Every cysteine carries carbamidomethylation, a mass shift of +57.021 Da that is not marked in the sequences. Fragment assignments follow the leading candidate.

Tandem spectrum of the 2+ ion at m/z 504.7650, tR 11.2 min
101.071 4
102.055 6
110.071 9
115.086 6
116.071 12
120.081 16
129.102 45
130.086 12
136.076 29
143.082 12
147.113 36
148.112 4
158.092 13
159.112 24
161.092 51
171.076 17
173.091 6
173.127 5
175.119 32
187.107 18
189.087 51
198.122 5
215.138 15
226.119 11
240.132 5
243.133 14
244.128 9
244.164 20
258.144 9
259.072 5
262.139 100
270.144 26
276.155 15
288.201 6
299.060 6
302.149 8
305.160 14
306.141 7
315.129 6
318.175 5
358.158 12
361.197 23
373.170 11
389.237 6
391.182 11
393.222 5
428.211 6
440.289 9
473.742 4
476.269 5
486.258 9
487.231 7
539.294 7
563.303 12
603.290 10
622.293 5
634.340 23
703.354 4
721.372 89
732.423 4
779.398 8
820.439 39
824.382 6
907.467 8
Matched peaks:
147.113 y1
276.155 y2
389.237 y3
476.269 y4
563.303 y5
634.340 y6
721.372 y7
820.439 y8
907.467 y9
189.087 b2
129.102 y1-H2O
130.086 y1-NH3
258.144 y2-H2O
703.354 y7-H2O
171.076 b2-H2O
270.144 b3-H2O
428.211 b5-H2O
161.092 a2
159.112 int. SV-CO
187.107 int. SV
215.138 int. IE-CO
243.133 int. IE
102.055 imm E
Proposed peptide: TSVSASSIEK [almost certain, 99%]
PTMs: none; Molecular formula: C41H73N11O18; Error: +1.9 ppm; Matched intensity: 52%; Protein: Arginase 1, mitochondrial (ARGAH1, P46637); Residues: 22-31; Protein's organism: Arabidopsis thaliana; Observed mass: 1007.515 Da; Peptide ends: one end was not made by the enzyme; Order not shown by the fragments: none

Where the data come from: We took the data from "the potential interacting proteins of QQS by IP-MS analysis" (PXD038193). Sample from Arabidopsis thaliana. Experimental condition: material: anthers; time: flower stage 12-15; genotype: QQS overexpression (35S:QQS-Flag); extract: anti-FLAG immunoprecipitation. Proteolytic enzyme: trypsin. Tandem mass spectra were obtained on LTQ by means of HCD fragmentation.